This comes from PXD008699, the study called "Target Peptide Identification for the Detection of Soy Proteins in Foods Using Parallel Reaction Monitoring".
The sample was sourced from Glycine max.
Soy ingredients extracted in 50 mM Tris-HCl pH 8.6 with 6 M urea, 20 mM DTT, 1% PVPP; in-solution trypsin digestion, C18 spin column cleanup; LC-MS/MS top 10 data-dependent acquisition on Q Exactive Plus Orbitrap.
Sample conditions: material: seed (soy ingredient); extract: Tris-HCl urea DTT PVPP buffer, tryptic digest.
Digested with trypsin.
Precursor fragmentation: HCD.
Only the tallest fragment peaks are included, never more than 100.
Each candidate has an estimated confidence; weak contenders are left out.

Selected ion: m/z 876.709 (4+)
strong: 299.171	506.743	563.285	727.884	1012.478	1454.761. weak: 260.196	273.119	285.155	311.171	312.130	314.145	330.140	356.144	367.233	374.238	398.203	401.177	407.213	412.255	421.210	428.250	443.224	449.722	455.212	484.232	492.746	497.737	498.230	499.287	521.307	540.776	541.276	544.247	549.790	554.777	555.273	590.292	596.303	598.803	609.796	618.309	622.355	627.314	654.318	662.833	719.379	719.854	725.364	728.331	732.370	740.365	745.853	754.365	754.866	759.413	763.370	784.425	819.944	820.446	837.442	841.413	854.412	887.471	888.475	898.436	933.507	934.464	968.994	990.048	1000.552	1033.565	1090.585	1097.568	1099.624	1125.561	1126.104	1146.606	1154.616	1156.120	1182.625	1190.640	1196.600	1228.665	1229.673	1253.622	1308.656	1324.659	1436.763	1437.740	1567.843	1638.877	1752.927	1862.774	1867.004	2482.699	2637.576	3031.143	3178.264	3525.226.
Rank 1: (cam)-TNDRPSIGNLAGANSLLNALPEEVIQHTFNLK - 65%
Marked peaks: 1454.761 [y12], 506.743 [b9^2], 1012.478 [b9], 727.884 [y12^2], 563.285 [b10^2], 299.171 [internal NLA], 1196.600 [b11], 1125.561 [b10], 784.425 [y13^2], 627.314 [b12^2], 759.413 [y6], 933.507 [y16^2], 898.436 [b8], 763.370 [b15^2], 544.247 [b4], 1000.552 [y8], 841.413 [b7], 356.144 [internal PEE], 1154.616 [y21^2], 273.119 [b2], 888.475 [y25^3], 1324.659 [b13], 887.471 [y7], 1567.843 [y13], 598.803 [b11^2], 412.255 [internal LLNA], 1253.622 [b12], 728.331 [b6], 820.446 [y14^2+i], 1437.740 [y12-NH3], 1090.585 [y19^2], 1638.877 [y14], 374.238 [y3], 449.722 [b8^2], 819.944 [y14^2], 1097.568 [a10], 1752.927 [y15], 421.210 [b7^2], 662.833 [b13^2], 1099.624 [y9], 622.355 [y5], 618.309 [b12-H2O^2], 455.212 [internal PEEV], 498.230 [b9-NH3^2], 497.737 [b9-H2O^2], 990.048 [y17^2], 1229.673 [y10+i], 590.292 [b11-NH3^2], 1228.665 [y10], 754.365 [b15-H2O^2], 330.140 [internal GANS], 521.307 [y4], 1033.565 [y18^2], 428.250 [internal NSLL], 1126.104 [y20^2], 719.854 [b14^2], 1436.763 [y12-H2O], 968.994 [b19^2], 654.318 [b13-NH3^2], 285.155 [internal IGN], 314.145 [internal AGAN], 554.777 [b10-NH3^2], 260.196 [y2]